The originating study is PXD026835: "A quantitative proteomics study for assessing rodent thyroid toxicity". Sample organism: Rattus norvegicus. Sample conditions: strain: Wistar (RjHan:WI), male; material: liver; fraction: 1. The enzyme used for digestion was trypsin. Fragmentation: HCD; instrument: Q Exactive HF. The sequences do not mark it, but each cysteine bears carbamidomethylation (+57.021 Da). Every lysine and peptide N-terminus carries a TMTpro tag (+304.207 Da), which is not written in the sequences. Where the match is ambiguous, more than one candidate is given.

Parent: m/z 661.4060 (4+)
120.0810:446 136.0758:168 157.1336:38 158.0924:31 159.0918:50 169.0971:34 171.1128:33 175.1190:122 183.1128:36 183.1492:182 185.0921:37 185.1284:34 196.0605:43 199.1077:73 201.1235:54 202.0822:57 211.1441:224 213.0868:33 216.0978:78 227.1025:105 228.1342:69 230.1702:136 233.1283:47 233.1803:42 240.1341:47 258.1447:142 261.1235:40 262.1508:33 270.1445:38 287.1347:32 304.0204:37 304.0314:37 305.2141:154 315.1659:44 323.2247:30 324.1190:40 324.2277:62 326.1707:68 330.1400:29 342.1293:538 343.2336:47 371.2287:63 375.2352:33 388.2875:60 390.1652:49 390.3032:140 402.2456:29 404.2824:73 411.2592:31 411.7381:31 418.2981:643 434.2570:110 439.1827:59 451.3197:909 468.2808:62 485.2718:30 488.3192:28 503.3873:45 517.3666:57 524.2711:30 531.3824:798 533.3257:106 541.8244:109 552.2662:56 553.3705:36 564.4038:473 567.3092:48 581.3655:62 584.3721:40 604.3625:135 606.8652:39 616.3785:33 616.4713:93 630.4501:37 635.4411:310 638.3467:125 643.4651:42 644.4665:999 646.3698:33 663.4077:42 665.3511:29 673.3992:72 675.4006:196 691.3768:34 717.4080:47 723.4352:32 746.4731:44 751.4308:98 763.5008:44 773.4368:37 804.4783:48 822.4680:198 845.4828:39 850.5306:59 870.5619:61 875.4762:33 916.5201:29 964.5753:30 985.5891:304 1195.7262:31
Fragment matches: y1 451.3197; y2 564.4038; y3 635.4411; y4 763.5008; y5 850.5306; y6 964.5753; b1 418.2981; b2 531.3824; b3 644.4665; b5 870.5619; b6 985.5891; b8 1195.7262; y4-NH3 746.4731; a1 390.3032; a2 503.3873; a3 616.4713; internal AL-CO 157.1336; internal GL 171.1128; internal IS-H2O 183.1128; internal LP-CO 183.1492; internal DP-CO 185.0921; internal AL 185.1284; internal PE-CO 199.1077; internal IS 201.1235; internal NS 202.0822; internal LP 211.1441; internal DP 213.0868; internal SQ 216.0978; internal PE 227.1025; internal LN 228.1342; internal ISG-H2O 240.1341; internal ISG 258.1447; internal SQA 287.1347; internal LNS 315.1659; internal PED-H2O 324.1190; internal LLP 324.2277; internal DPL 326.1707; internal NSQ 330.1400; internal PED 342.1293; internal LISG 371.2287; internal PLIS 411.2592; internal PEDP 439.1827; internal PLISG 468.2808; internal PEDPL 552.2662; internal PLISGL 581.3655; internal PEDPLI 665.3511; cleaved tag 305.2141
Sequence: LLLPEDPLISGLLNSQALK
Certainty: almost certain
Backbone bonds with an ion: 12 of 18
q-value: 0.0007
From protein: Fatty acid synthase (Fasn, P12785)
Measured neutral mass: 2641.595 Da
Probably mixed in: FDALALATSAALMNIR, 3+, precursor 661.37. Ions: y1 175.1190; y3 402.2456; b2 567.3092; b3 638.3467; y5 646.3698; y6 717.4080; b4 751.4308; b5 822.4680; y8 875.4762